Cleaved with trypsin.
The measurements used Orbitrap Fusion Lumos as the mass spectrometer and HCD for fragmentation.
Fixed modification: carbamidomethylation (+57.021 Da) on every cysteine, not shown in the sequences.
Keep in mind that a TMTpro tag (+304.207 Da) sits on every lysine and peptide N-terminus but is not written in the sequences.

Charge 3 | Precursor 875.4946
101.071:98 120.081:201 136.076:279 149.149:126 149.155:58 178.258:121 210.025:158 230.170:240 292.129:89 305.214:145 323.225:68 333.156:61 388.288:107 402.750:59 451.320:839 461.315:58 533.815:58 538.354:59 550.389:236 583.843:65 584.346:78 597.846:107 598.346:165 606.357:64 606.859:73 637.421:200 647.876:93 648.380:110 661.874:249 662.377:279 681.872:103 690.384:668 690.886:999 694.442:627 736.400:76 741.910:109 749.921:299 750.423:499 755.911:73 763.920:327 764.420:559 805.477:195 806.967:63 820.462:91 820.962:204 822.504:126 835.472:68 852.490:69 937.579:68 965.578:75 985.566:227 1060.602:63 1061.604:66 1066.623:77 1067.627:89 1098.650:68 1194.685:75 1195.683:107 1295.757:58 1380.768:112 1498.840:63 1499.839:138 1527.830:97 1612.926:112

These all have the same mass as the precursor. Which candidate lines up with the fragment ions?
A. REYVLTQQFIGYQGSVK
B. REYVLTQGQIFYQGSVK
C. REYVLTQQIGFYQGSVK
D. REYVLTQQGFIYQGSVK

Answer: D
Matches (b and y ions) = 15 for A, 15 for B, 15 for C and 18 for D.

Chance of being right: 0.99
Peaks accounted for: 451.320 -> y1+, 550.389 -> y2+, 637.421 -> y3+, 694.442 -> y4+, 822.504 -> y5+, 985.566 -> y6+, 1098.650 -> y7+, 461.315 -> b1+, 852.490 -> b4+, 965.578 -> b5+, 1066.623 -> b6+, 533.815 -> b6++, 1194.685 -> b7+, 597.846 -> b7++, 661.874 -> b8++, 690.384 -> b9++, 763.920 -> b10++, 820.462 -> b11++, 805.477 -> y5-NH3+, 402.750 -> y5-H2O++, 736.400 -> b3-NH3+, 835.472 -> b4-NH3+, 681.872 -> b9-NH3++, 937.579 -> a5+, 292.129 -> int(YQ), 333.156 -> int(QGF), 101.071 -> Imm-Q, 120.081 -> Imm-F, 136.076 -> Imm-Y, 305.214 -> whole tag, 662.377 -> b8++ isotope, 690.886 -> b9++ isotope, 764.420 -> b10++ isotope, 1067.627 -> b6+ isotope, 1195.683 -> b7+ isotope